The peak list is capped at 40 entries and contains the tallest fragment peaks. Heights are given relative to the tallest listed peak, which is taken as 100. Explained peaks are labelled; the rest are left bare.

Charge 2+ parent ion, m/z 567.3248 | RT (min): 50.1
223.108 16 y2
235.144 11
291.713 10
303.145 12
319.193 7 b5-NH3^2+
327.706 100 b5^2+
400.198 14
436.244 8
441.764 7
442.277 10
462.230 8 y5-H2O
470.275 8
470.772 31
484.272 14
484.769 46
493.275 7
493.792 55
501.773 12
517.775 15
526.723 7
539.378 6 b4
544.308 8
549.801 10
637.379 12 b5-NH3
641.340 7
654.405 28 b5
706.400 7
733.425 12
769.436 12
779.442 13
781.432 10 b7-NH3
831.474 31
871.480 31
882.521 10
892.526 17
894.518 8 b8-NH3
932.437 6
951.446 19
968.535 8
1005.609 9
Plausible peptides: {"RRILDGSLGF": "90%"}
Monoisotopic mass: 1132.6353 Da; Mass error: -0.2 ppm; Matched intensity: 29%; Backbone bonds with an ion: 3 of 9; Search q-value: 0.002; Observed mass: 1132.635 Da

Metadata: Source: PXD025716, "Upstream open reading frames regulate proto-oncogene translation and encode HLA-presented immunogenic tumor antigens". The sample comes from Homo sapiens. The sample: material: CD34-enriched hematopoietic progenitor cells from mobilized blood; clinical group: benign (no hematological malignancy); extract: HLA class I peptides (W6/32 immunoaffinity); method: nano-LC-MS/MS, Orbitrap Fusion Lumos, CID, positive. Undigested sample; no protease applied. MS/MS fragmentation: CID.